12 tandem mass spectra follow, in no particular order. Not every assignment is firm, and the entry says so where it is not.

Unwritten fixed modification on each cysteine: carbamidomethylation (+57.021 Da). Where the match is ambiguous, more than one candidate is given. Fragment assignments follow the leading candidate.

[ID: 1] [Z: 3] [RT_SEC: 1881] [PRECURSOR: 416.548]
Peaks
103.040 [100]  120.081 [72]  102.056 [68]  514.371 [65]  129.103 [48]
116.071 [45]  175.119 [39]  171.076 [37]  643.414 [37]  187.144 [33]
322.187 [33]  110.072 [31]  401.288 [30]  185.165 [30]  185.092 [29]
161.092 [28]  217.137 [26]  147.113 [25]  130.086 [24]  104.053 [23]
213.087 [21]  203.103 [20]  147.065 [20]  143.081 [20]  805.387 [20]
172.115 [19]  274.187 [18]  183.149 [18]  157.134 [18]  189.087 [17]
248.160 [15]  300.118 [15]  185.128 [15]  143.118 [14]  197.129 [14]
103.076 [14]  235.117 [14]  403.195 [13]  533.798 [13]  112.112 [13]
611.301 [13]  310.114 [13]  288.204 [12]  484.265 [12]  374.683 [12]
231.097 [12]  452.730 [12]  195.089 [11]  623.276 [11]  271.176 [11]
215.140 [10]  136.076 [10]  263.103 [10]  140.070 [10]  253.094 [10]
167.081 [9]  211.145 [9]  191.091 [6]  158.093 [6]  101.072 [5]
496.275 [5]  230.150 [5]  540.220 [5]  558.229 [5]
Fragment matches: no ion series assigned
Best candidate: unknown
Observed mass: 1246.622 Da

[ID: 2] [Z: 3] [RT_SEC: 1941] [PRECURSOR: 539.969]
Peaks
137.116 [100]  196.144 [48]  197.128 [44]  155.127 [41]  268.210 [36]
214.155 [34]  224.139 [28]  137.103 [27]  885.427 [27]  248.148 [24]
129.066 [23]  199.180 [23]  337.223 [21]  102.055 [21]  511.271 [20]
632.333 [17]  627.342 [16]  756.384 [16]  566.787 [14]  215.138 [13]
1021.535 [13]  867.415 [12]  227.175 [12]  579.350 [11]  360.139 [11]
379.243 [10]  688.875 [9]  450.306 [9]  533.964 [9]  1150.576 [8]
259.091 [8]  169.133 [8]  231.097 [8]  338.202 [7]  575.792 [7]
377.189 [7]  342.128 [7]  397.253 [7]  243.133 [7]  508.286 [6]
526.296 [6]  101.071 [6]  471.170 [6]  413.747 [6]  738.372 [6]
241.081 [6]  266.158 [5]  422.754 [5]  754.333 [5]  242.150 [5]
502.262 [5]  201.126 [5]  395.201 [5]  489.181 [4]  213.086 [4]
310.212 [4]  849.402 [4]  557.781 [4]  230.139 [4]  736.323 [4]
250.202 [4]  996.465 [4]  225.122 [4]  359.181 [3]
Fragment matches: 1021.535 (y9), 511.271 (y9++), 1150.576 (y10), 575.792 (y10++), 632.333 (y11++), 688.875 (y12++), 242.150 (b2), 502.262 (y9-H2O++), 566.787 (y10-H2O++), 224.139 (b2-H2O), 225.122 (b2-NH3), 337.223 (b3-H2O), 338.202 (b3-NH3), 450.306 (b4-H2O), 579.350 (b5-H2O), 101.071 (a1), 214.155 (a2), 533.964 (parent-H2O+++), 102.055 (immonium E)
Best candidate: QLLLEGSLRM[Oxidation]KEGK, probability 60%; alternatively anything else, probability 40%
Observed mass: 1616.885 Da

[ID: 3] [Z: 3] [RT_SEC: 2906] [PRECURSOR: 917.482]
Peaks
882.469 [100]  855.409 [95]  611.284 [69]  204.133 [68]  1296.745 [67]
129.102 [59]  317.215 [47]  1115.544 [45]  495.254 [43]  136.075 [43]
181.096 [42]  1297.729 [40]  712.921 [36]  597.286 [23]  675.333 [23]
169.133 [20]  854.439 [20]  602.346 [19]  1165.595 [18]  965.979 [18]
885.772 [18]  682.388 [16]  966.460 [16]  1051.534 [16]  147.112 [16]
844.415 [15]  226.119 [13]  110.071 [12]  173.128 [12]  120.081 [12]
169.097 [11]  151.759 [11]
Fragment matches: no ion series assigned
Best candidate: no confident match
Observed mass: 2749.424 Da

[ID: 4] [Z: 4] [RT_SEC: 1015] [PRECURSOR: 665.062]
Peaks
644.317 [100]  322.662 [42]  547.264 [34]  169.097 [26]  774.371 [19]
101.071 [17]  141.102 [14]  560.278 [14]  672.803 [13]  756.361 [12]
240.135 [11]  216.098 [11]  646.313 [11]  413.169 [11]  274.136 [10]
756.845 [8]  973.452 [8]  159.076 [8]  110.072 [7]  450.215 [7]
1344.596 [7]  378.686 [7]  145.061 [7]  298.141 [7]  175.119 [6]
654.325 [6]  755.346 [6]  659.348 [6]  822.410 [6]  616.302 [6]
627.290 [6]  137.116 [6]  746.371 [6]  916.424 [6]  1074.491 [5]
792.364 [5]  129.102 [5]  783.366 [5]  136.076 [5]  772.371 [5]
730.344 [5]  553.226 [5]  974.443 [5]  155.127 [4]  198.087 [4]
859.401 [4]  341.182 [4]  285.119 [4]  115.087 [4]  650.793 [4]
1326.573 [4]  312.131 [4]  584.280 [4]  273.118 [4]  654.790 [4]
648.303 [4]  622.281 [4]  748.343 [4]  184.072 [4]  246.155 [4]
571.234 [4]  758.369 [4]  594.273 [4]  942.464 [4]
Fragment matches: 175.119 (y1), 450.215 (y4), 547.264 (y5), 274.136 (y5++), 644.317 (y6), 322.662 (y6++), 772.371 (y7), 859.401 (y8), 916.424 (y9), 973.452 (y10), 1074.491 (y11), 616.302 (b5), 774.371 (b7), 942.464 (b9), 622.281 (b12++), 1344.596 (b13), 672.803 (b13++), 756.845 (b15++), 792.364 (b16++), 627.290 (y6-NH3), 755.346 (y7-NH3), 648.303 (y14-H2O++), 756.361 (b7-H2O), 378.686 (b7-H2O++), 1326.573 (b13-H2O), 748.343 (b15-NH3++), 783.366 (b16-H2O++), 141.102 (int. PA-CO), 145.061 (int. GS), 159.076 (int. GT), 169.097 (int. PA), 198.087 (int. SQ-H2O), 216.098 (int. SQ), 240.135 (int. PAA), 273.118 (int. GSQ), 298.141 (int. PAE), 341.182 (int. TPAA), 571.234 (int. PAEDGT), 101.071 (immonium Q)
Best candidate: RKSEDGTPAEDGTPAATGGSQPPSMGR, probability 99%
Molecular formula: C106H173N35O43S
Explained intensity: 77%
Protein: Myb-binding protein 1A (MYBBP1A, Q9BQG0)
Observed mass: 2656.219 Da

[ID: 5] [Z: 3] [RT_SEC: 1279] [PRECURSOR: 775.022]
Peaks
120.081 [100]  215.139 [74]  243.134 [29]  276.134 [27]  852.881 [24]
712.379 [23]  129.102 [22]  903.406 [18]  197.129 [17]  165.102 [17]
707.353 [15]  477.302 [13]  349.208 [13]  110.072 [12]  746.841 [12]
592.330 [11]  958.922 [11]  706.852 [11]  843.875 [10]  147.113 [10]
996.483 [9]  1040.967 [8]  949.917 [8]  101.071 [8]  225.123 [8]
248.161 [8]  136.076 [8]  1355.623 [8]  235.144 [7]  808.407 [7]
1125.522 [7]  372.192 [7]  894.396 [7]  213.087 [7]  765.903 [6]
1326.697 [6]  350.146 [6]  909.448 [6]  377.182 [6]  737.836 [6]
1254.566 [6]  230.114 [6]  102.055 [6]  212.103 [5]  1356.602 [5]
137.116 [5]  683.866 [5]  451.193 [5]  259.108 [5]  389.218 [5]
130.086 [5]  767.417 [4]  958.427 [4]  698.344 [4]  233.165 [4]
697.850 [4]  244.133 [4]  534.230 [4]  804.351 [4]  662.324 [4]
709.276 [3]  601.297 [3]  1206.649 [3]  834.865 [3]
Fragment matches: 147.113 (y1), 248.161 (y2), 349.208 (y3), 477.302 (y4), 592.330 (y5), 707.353 (y6), 808.407 (y7), 909.448 (y8), 996.483 (y9), 1125.522 (y10), 1254.566 (y11), 1355.623 (y12), 746.841 (y13++), 804.351 (y14++), 852.881 (y15++), 903.406 (y16++), 1040.967 (y18++), 243.134 (b2), 129.102 (y1-H2O), 130.086 (y1-NH3), 737.836 (y13-H2O++), 843.875 (y15-H2O++), 894.396 (y16-H2O++), 958.427 (y17-H2O++), 958.922 (y17-NH3++), 225.123 (b2-H2O), 372.192 (b3-H2O), 601.297 (b5-H2O), 698.344 (b6-H2O), 102.055 (a1), 215.139 (a2), 212.103 (int. QT-H2O), 213.087 (int. PD), 230.114 (int. QT), 276.134 (int. FQ), 350.146 (int. PDH), 377.182 (int. FQT), 389.218 (int. LFQ), 451.193 (int. TPDH), 709.276 (int. PDHTEE), 101.071 (immonium Q), 110.072 (immonium H), 120.081 (immonium F)
Best candidate: ELFQTPDHTEESTTDDKTTK, probability 99%
Molecular formula: C97H151N25O41
Explained intensity: 79%
Protein: Proliferation marker protein Ki-67 (MKI67, P46013)
Observed mass: 2322.044 Da

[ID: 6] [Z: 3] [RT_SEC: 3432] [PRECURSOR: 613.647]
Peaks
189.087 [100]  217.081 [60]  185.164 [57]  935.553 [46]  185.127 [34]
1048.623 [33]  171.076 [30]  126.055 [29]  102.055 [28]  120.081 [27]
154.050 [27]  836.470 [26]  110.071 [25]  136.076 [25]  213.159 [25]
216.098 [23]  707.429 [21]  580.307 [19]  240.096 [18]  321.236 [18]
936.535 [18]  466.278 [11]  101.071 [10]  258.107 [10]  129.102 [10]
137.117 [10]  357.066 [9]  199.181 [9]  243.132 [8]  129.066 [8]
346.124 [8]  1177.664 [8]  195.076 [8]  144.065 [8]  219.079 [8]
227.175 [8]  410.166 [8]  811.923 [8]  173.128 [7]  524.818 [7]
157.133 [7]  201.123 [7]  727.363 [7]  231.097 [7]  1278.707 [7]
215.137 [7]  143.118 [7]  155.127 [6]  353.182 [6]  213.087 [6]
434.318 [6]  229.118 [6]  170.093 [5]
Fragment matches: no ion series assigned
Best candidate: no reliable match
Observed mass: 1837.919 Da

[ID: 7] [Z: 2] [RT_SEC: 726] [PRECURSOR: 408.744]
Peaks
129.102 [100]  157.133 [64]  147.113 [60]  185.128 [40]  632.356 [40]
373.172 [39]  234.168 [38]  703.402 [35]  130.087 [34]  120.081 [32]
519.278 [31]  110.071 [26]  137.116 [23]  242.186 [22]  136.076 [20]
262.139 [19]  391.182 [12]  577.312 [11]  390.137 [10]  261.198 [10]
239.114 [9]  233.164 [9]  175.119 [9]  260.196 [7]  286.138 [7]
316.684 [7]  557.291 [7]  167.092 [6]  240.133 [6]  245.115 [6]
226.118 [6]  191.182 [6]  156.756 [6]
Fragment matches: 147.113 (y1), 262.139 (y2), 391.182 (y3), 519.278 (y4), 632.356 (y5), 316.684 (y5++), 703.402 (y6), 185.128 (b2), 129.102 (y1-H2O), 130.087 (y1-NH3), 245.115 (y2-NH3), 373.172 (y3-H2O), 157.133 (a2), 242.186 (int. LK)
Best candidate: LALKEDK, probability 98%
Molecular formula: C36H65N9O12
Explained intensity: 67%
Protein: Myb-binding protein 1A (MYBBP1A, Q9BQG0)
Observed mass: 815.473 Da

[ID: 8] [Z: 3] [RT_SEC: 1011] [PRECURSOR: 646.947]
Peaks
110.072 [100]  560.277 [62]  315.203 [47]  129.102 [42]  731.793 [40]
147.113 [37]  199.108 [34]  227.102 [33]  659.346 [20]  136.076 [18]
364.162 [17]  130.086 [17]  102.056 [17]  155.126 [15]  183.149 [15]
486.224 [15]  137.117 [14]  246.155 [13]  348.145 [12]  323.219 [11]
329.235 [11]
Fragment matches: no ion series assigned
Best candidate: no peptide assigned
Observed mass: 1937.819 Da

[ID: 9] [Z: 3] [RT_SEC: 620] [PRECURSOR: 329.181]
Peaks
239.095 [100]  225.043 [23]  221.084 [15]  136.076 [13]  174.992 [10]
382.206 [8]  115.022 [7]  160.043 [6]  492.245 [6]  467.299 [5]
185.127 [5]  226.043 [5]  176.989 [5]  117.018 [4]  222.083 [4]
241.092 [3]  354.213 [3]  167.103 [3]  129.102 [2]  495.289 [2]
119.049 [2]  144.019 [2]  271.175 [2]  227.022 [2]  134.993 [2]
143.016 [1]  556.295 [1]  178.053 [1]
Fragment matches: no ion series assigned
Best candidate: no reliable match
Observed mass: 984.521 Da

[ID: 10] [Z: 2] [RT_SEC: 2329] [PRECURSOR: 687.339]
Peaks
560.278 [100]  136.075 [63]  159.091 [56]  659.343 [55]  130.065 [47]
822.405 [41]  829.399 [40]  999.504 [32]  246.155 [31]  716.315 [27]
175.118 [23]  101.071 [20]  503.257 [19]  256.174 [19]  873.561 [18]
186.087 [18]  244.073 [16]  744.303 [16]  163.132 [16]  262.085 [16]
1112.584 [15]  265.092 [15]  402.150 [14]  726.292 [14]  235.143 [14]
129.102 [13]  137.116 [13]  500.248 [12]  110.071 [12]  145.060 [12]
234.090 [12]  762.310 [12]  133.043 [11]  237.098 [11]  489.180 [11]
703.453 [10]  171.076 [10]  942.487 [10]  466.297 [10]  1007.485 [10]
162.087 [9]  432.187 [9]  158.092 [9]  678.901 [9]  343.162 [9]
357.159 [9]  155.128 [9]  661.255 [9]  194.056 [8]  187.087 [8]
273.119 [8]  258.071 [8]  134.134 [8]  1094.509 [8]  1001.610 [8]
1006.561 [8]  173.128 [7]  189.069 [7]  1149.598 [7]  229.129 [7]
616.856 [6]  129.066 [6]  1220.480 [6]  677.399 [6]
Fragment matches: no ion series assigned
Best candidate: not identified
Observed mass: 1372.663 Da

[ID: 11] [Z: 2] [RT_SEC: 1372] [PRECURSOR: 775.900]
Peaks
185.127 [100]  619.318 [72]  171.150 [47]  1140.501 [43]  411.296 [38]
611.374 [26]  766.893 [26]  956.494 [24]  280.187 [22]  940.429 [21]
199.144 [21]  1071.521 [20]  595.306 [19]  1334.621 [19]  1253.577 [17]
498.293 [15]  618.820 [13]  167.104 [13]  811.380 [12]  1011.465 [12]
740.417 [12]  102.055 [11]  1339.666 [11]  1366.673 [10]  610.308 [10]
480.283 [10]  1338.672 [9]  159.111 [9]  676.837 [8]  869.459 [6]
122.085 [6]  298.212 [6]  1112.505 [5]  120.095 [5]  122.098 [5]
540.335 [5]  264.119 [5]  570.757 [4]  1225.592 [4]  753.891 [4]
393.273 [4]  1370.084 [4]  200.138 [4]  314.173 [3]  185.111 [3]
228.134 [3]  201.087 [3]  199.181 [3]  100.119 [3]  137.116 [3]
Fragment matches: no ion series assigned
Best candidate: no reliable match
Observed mass: 1549.785 Da

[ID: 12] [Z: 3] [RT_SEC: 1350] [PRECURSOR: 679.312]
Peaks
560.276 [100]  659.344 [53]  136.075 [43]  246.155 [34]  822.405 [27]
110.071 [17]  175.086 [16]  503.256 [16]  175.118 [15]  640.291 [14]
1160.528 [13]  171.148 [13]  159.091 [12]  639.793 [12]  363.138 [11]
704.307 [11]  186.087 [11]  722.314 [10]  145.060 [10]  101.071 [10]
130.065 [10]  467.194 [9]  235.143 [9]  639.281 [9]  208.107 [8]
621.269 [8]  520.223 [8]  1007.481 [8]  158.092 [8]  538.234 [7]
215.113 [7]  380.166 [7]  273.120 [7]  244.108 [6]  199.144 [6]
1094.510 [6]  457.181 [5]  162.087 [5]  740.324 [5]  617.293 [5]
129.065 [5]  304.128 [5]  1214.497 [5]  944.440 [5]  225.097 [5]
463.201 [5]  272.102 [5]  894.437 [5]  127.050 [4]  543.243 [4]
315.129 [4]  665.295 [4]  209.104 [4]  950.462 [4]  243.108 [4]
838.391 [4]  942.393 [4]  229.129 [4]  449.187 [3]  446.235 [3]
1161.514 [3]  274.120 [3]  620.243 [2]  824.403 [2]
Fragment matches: no ion series assigned
Best candidate: unknown
Observed mass: 2034.914 Da

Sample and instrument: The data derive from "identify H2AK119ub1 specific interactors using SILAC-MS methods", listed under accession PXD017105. Species sampled: Homo sapiens. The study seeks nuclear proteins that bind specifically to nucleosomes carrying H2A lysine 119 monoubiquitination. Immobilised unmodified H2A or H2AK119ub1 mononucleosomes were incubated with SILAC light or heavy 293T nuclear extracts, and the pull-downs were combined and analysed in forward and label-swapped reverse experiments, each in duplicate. Conditions of this sample: strain: HEK293T; material: nuclear extract pull-down; extract: mononucleosome pull-down, in-gel digest; bait: H2AK119ub1 mononucleosome and unmodified H2A mononucleosome mixed. The proteins were cleaved with trypsin. Fragmentation: HCD; instrument: Q Exactive.